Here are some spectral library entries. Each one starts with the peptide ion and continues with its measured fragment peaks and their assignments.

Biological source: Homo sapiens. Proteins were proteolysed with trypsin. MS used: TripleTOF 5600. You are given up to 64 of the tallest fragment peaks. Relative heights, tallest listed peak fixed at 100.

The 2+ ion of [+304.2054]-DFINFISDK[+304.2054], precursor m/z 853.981
143.0995: 8
145.1104: 19
147.1082: 8
165.1121: 8
201.1852: 34
205.1876: 8
221.1995: 8
346.2263: 8
419.2350: 8
420.2465: 31 = b1
451.2727: 4
451.3196: 8 = y1
523.2427: 8
539.3214: 11 = a2
566.3172: 8
567.3295: 15
609.2562: 8
653.3844: 11 = y3
680.3729: 8
681.3635: 8
731.4122: 4
731.4619: 4
744.8788: 8
766.4183: 4
766.4690: 4 = y4
794.4117: 15
795.4454: 8
844.9173: 4
844.9706: 4 = prec-H2O++
845.4547: 11 = prec-NH3++
913.5342: 8 = y5
913.5924: 4
941.5157: 11 = b5
941.5795: 4
1028.5923: 8
1054.5847: 8 = b6
1054.6373: 4
1256.6176: 8
1256.6808: 4 = b8
1287.7294: 8 = y8
1402.6769: 4
1402.7625: 8
1586.7898: 4
1706.9596: 100 = prec
Estimated confidence: 98%

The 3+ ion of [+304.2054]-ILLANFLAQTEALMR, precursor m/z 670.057
103.0561: 8
139.0873: 5
141.0995: 5
143.1009: 10
145.1057: 9
157.1334: 7
158.0998: 5
174.0682: 5
175.1217: 31 = y1
183.0793: 5
185.1310: 8
186.0901: 8
195.0792: 5
199.1830: 5
200.1034: 8 = AQ internal
201.1823: 8
213.0876: 8 = TE-H2O internal
231.0965: 11 = TE internal
233.1679: 6
234.1253: 7
262.1172: 5 = NF internal
284.1270: 5
288.1416: 9
289.1326: 10 = y2-NH3
299.1735: 10
301.1547: 5 = y5-H2O++
302.1409: 16
305.2137: 17 = intact tag
306.1606: 21 = y2
390.2992: 8 = a1
401.2147: 6
402.2185: 7 = y3-NH3
413.1723: 6
418.2936: 93 = b1
419.2411: 8 = y3
488.3108: 5
490.2815: 34 = y4
503.3815: 7 = a2
530.3884: 7
531.3784: 100 = b2
616.4807: 9 = a3
619.3145: 19 = y5
644.4570: 7
644.4606: 71 = b3
715.4963: 6
715.5056: 49 = b4
720.3729: 50 = y6
801.5543: 9
828.5388: 7
829.5415: 91 = b5
830.4152: 10 = y7-H2O
830.5858: 11
831.4135: 15 = y7-NH3
848.4229: 37 = y7
901.4554: 12 = y8-H2O
919.4588: 72 = y8
948.6203: 12 = a6
976.6082: 44
976.6116: 18 = b6
1014.5331: 7 = y9-H2O
1032.5353: 15 = y9
1032.6260: 6
1033.5891: 6
1089.7135: 6 = b7
Estimated confidence: 99%

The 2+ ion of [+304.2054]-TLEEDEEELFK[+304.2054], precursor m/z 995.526
141.0967: 5
143.1032: 4
145.1079: 7
159.1067: 3
201.1814: 16
203.1856: 5
205.1910: 3
219.1945: 7
221.1935: 5
223.2039: 3
251.1449: 4
304.2024: 2
323.2210: 2
362.2101: 2
362.2692: 2
376.1958: 2
380.1829: 2
388.2446: 9
406.2670: 8 = b1
451.3151: 14 = y1
491.3381: 2
501.3263: 3 = b2-H2O
519.3362: 5 = b2
522.3345: 2
598.3760: 3 = y2
648.3859: 5 = b3
711.4554: 5
735.9533: 2
743.4056: 2
749.4381: 2
777.4210: 3 = b4
840.5356: 2
881.3888: 2
892.4458: 5 = b5
892.4933: 3
986.5157: 8 = prec-H2O++
987.0053: 4 = prec-NH3++
993.4984: 2 = a6
997.8092: 2
1021.5007: 5 = b6
1098.6459: 2
1122.5837: 2
1150.5510: 6 = b7
1261.6012: 2
1279.5834: 5 = b8
1342.6191: 3
1342.6882: 3 = y8
1343.6493: 2
1358.8033: 2
1364.6000: 2
1392.6694: 5 = b9
1392.7512: 2
1393.6265: 3
1484.8077: 1
1521.6886: 2
1539.7117: 2 = b10
1584.7681: 3 = y10
1949.7448: 2
1990.0439: 100 = prec
Estimated confidence: 99%

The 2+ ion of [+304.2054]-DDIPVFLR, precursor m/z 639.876
147.1108: 5
159.0939: 8
175.1184: 19 = y1
201.1811: 26
205.1879: 6
221.1916: 5
233.1681: 8
249.1106: 5
323.2253: 5
344.1953: 9 = PVF internal
418.2527: 8 = y3-NH3
420.2093: 6
420.2427: 12 = b1
451.3156: 5
535.2767: 27 = b2
552.3605: 8
615.3580: 5
631.3907: 18 = y5
648.3411: 19 = b3
648.4032: 3
676.4164: 4
744.4747: 19 = y6
745.4642: 6
776.4457: 5
833.5163: 5
844.4662: 5 = b5
859.4802: 10
859.5432: 3
878.5597: 3
888.5297: 3
973.5517: 3
974.5280: 9
974.5905: 10
975.5741: 3
991.4653: 3
991.5684: 3
1019.5305: 3
1060.6094: 3
1119.5962: 5
1120.6202: 3
1130.6589: 6
1131.7435: 3
1132.6055: 3
1134.5917: 3
1135.6442: 5
1135.7426: 3
1136.6021: 6
1278.7448: 100
1304.6843: 2
1452.6470: 2
1463.9005: 2
1580.8240: 2
Estimated confidence: 90%

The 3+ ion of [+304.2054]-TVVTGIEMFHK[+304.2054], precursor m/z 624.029
110.0728: 59 = immonium H
129.1030: 6
139.0866: 7
141.0975: 14
143.1035: 30
145.1071: 26
147.1082: 13
149.1170: 7
156.0772: 8
159.0737: 6
159.1089: 8
161.1124: 7
163.1164: 8
171.1110: 10 = GI internal
173.1292: 15
185.0953: 7
201.1264: 19
201.1835: 54
203.1861: 17
205.1925: 14
213.1247: 6
215.1252: 12
219.1974: 27
221.1902: 6
261.0912: 6 = EM internal
285.1352: 13 = FH internal
285.6855: 5
294.6929: 28 = y2++
305.2160: 15
322.2349: 5
362.2308: 12
368.2245: 8 = y3++
370.2011: 8
388.2532: 33
406.2605: 32 = b1
450.3107: 6
451.3175: 100 = y1
459.3216: 9
461.2960: 5
477.3268: 14 = a2
487.3115: 11 = b2-H2O
504.3383: 7
505.3311: 63 = b2
517.2633: 5
570.3627: 5 = y2-H2O
576.4044: 12 = a3
588.3787: 43 = y2
604.3944: 43 = b3
687.4337: 7 = b4-H2O
687.4435: 6
705.4196: 5
705.4694: 7
718.4400: 7
735.4410: 16 = y3
744.4530: 8 = b5-H2O
744.4664: 7
762.4658: 40 = b5
866.4885: 11 = y4
875.5436: 21 = b6
995.5244: 7 = y5
1004.5920: 31 = b7
1005.6335: 7
1135.6119: 12 = b8
1870.0715: 21 = prec
Estimated confidence: 99%